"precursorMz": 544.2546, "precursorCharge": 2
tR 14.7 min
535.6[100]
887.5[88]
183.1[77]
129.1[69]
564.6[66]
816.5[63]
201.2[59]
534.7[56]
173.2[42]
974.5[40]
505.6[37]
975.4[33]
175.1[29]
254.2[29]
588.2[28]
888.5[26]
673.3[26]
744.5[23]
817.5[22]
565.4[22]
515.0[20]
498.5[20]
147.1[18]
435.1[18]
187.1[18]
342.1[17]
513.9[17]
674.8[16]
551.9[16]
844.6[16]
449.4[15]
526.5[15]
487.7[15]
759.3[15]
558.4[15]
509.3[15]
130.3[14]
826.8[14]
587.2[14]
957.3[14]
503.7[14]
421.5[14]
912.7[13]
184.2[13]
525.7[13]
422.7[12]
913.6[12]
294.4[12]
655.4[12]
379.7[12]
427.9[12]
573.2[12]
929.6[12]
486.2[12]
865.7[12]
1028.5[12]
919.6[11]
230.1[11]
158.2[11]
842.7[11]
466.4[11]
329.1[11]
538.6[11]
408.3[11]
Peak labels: nothing assigned
Sequences that fit: not identified

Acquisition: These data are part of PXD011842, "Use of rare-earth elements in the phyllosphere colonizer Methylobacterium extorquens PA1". The sample was taken from Methylorubrum extorquens PA1. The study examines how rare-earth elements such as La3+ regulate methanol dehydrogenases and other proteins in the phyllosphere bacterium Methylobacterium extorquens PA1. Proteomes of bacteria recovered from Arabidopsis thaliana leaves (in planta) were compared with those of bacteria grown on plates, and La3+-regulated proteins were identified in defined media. Conditions of this sample: strain: PA1; material: bacterial cells. Proteins were subjected to digestion with trypsin. Setup: Orbitrap Fusion, HCD. The fragment scans are low resolution (about ±0.5 m/z).